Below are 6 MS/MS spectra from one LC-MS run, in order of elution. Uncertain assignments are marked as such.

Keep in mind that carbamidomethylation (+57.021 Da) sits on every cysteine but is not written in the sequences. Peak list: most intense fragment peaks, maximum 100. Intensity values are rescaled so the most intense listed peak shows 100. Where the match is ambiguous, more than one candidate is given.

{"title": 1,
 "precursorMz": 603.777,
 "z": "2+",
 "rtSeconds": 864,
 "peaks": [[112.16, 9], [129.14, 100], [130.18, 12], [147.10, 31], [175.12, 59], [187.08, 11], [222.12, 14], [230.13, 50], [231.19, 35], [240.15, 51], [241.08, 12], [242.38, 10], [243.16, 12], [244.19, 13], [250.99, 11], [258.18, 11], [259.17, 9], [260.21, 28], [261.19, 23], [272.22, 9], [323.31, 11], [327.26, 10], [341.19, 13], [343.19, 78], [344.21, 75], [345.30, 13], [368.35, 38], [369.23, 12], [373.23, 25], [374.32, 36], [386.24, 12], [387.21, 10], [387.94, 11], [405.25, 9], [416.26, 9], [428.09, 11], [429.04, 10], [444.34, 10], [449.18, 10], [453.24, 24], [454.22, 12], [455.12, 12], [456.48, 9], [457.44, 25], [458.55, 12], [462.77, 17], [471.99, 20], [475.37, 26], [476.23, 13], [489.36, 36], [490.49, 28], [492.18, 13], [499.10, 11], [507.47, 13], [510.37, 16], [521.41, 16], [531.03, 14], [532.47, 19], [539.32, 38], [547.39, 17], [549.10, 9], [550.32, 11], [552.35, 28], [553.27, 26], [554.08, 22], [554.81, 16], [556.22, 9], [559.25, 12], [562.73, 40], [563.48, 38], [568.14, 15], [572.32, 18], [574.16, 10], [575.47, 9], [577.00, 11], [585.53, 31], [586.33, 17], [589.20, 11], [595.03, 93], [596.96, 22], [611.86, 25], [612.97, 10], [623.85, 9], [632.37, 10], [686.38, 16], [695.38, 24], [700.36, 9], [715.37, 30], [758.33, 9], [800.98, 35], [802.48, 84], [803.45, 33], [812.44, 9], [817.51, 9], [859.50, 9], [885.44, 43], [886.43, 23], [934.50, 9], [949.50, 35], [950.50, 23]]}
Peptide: EKM[+15.9949]SYVYDR - 95%
Assignments:
175.12 → y1
230.13 → a2
240.15 → b2-H2O
258.18 → b2
272.22 → y2-H2O
405.25 → b3
453.24 → y3
492.18 → b4
539.32 → y8++
552.35 → y4
595.03 → prec-H2O++
715.37 → y5
802.48 → y6
803.45 → y6 isotope
949.50 → y7
950.50 → y7 isotope

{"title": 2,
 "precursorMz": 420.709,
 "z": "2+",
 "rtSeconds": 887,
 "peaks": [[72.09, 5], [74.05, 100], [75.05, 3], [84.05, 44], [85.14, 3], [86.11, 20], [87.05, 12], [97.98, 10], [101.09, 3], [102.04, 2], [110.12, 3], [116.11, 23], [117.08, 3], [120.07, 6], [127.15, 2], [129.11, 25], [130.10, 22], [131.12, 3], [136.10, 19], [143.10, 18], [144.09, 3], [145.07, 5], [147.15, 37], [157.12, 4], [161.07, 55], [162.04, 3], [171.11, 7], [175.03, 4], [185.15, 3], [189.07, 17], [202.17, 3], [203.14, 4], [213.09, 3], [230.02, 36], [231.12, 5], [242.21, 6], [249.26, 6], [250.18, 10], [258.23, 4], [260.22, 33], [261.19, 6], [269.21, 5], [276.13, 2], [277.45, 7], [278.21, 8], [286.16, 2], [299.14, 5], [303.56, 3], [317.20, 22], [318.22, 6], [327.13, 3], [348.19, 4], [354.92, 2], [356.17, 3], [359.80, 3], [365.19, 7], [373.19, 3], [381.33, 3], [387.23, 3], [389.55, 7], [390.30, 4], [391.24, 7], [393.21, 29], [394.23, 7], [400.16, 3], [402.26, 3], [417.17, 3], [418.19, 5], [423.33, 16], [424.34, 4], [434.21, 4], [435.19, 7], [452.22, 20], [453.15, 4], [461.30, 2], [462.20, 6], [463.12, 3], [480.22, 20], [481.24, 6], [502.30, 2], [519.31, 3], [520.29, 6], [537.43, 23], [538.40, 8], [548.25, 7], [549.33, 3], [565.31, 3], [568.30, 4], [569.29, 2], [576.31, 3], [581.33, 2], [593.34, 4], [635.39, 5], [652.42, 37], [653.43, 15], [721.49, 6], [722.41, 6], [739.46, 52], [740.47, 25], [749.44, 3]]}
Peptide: TSDNYLK - 95%
Assignments:
74.05 → a1
86.11 → imm(L/I)
129.11 → y1-H2O
136.10 → imm(Y)
147.15 → y1
161.07 → a2
171.11 → b2-H2O
189.07 → b2
242.21 → y2-H2O
260.22 → y2
286.16 → b3-H2O
400.16 → b4-H2O
418.19 → b4
423.33 → y3
424.34 → y3 isotope
520.29 → y4-NH3
537.43 → y4
538.40 → y4 isotope
581.33 → b5
635.39 → y5-NH3
652.42 → y5
653.43 → y5 isotope
739.46 → y6
740.47 → y6 isotope

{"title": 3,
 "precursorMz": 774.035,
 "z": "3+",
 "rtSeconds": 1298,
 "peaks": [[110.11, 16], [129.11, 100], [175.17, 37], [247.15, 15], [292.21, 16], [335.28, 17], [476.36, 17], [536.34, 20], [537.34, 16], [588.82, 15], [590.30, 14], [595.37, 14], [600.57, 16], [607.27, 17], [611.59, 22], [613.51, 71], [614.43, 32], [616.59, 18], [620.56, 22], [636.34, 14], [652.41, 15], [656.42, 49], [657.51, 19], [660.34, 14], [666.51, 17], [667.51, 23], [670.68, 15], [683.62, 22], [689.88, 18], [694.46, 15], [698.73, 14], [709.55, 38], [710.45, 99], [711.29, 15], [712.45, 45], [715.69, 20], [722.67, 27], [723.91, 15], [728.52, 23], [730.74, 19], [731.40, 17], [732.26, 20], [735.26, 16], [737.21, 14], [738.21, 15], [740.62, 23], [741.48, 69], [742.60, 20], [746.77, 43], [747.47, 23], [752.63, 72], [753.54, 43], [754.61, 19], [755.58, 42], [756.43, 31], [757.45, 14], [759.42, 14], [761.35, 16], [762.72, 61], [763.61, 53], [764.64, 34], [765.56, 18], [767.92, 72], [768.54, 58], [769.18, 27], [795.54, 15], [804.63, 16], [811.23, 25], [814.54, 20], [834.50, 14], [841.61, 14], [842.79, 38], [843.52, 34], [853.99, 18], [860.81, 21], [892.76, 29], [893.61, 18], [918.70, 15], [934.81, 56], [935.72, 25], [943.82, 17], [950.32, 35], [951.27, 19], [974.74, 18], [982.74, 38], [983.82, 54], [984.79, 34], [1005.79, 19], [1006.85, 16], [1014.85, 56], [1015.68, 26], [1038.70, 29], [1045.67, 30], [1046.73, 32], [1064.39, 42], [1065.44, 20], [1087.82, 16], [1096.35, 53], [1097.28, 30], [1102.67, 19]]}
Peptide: unknown

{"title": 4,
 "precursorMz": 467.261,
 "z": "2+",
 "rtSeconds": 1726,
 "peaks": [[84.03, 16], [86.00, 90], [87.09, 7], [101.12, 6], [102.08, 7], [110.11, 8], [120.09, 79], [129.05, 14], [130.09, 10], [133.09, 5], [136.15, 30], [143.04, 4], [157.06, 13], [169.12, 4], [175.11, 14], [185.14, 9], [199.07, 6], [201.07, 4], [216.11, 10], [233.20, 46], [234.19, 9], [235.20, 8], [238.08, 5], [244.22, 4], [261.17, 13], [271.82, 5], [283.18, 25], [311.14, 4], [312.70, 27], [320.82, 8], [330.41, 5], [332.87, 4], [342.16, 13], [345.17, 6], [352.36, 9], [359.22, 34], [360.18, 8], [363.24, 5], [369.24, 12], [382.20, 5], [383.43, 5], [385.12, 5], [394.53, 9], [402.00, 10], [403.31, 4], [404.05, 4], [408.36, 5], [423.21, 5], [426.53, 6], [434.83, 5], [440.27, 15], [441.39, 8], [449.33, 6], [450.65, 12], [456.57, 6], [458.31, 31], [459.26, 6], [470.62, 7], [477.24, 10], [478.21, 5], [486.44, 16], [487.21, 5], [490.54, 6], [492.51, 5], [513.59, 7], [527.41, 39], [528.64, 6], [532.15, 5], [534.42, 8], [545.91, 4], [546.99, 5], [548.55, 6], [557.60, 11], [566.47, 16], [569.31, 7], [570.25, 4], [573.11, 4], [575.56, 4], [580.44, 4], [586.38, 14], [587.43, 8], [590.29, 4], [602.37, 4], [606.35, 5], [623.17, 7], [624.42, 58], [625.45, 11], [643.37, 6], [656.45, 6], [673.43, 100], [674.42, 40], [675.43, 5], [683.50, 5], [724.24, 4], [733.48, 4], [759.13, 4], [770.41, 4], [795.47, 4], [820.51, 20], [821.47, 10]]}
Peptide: LFSQVPSR - 90%
Assignments:
120.09 → imm(F)
157.06 → y1-H2O
175.11 → y1
233.20 → a2
261.17 → b2
359.22 → y3
360.18 → y3 isotope
440.27 → y4-H2O
569.31 → y5-NH3
586.38 → y5
673.43 → y6
674.42 → y6 isotope
820.51 → y7
821.47 → y7 isotope

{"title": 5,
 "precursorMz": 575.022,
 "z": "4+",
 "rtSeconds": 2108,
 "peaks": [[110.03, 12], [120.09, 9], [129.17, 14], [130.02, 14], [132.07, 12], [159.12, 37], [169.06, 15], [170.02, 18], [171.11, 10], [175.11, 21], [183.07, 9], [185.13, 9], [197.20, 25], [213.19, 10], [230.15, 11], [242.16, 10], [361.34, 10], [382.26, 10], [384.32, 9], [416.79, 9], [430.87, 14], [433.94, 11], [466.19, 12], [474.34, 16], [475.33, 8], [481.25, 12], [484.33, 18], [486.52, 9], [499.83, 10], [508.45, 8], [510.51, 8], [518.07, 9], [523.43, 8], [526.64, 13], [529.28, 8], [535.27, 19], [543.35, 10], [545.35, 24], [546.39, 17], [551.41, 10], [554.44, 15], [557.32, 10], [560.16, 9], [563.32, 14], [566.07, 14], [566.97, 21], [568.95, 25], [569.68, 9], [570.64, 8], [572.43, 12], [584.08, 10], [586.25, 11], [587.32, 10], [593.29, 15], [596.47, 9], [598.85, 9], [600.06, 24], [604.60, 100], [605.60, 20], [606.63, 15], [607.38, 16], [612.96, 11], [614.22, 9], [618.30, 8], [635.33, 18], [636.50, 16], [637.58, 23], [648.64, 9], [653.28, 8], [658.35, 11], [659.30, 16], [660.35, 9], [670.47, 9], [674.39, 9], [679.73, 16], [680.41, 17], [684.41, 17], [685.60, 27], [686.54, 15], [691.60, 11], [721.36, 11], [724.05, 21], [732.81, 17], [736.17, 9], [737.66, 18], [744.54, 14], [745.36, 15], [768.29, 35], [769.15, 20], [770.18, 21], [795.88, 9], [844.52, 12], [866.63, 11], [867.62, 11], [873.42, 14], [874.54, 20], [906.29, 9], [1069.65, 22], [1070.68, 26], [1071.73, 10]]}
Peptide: none found

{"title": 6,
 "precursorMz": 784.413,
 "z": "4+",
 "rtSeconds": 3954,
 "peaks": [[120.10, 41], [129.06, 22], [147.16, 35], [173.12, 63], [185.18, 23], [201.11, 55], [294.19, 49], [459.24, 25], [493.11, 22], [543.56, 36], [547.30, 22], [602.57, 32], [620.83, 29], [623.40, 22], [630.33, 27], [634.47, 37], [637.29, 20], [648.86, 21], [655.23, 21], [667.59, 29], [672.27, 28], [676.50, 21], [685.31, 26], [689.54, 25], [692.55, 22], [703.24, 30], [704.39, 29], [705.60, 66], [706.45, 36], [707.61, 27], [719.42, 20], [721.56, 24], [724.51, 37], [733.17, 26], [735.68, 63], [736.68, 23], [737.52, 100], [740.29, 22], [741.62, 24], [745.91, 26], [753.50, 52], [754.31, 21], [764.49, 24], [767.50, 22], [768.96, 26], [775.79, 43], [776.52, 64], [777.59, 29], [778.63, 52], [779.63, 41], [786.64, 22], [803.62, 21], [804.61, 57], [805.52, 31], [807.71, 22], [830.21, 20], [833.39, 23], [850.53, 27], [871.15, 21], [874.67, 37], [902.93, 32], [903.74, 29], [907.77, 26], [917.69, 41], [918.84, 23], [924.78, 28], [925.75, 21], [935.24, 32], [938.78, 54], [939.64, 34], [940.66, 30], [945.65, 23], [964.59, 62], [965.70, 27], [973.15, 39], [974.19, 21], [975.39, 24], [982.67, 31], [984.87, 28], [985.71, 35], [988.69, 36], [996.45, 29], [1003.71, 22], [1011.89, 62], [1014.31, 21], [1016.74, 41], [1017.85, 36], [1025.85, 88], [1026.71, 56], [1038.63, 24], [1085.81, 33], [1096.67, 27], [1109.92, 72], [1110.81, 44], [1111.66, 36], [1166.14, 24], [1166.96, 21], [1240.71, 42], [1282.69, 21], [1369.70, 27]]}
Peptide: FALCTGRPSSRPTASSAGASSPALVASSLSLK - 90%
Assignments:
120.10 → imm(F)
147.16 → y1
543.56 → y11++
547.30 → y5
602.57 → b18+++
634.47 → y6
705.60 → y7
706.45 → y7 isotope
740.29 → b23+++
786.64 → y8-H2O or b15-H2O++
804.61 → y8
805.52 → y8 isotope
830.21 → b16-H2O++
874.67 → b17++
902.93 → y20++ or b18++
917.69 → y9
918.84 → y9 isotope
938.78 → b19++
973.15 → y30+++ or b20-H2O++
988.69 → y10
1025.85 → b21++
1085.81 → y11
1109.92 → b23++
1166.14 → b24++

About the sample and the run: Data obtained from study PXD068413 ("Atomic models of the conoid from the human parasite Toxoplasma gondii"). Sampled organism(s): Toxoplasma gondii. Proteins were cut into peptides with trypsin. The data come from Orbitrap Eclipse. Expect fragment mass errors of up to 0.5 m/z.